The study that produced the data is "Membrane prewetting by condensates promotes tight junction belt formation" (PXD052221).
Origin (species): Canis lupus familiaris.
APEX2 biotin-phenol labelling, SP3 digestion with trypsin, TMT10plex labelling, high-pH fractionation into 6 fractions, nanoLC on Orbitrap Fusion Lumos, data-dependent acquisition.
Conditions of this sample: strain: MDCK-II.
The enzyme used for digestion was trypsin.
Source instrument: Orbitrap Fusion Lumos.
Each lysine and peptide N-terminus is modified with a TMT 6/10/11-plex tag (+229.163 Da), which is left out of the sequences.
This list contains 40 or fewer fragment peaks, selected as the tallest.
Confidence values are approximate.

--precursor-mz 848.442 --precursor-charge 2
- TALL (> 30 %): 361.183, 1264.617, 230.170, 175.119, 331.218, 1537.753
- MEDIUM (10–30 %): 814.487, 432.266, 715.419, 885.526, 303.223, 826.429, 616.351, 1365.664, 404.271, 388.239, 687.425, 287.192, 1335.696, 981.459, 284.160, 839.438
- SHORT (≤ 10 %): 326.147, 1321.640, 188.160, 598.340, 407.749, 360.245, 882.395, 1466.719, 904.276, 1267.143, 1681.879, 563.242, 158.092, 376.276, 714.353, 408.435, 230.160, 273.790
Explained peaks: y1 at 175.12; y3 at 361.18; y5 at 563.24; y8 at 882.40; y9 at 981.46; y12 at 1264.62; y13 at 1365.66; b1 at 331.22; b2 at 432.27; b4 at 616.35; b5 at 715.42; b6 at 814.49; b7 at 885.53; b11 at 1335.70; y1-NH3 at 158.09; b4-H2O at 598.34; a1 at 303.22; a2 at 404.27; a5 at 687.43; precursor-H2O²⁺ at 839.44; PSV internal at 284.16; cleaved tag at 230.17
What it could be:
  TTPSVVAFTSDGER: high
Mods: only the fixed ones
Formula: C70[13C]4H119N18[15N]O26
Calculated mass: 1694.8678 Da
Explained intensity: 76%
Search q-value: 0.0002
Order not fixed by the main ion series: P3-S4, F8-T9, S10-D11, G12-E13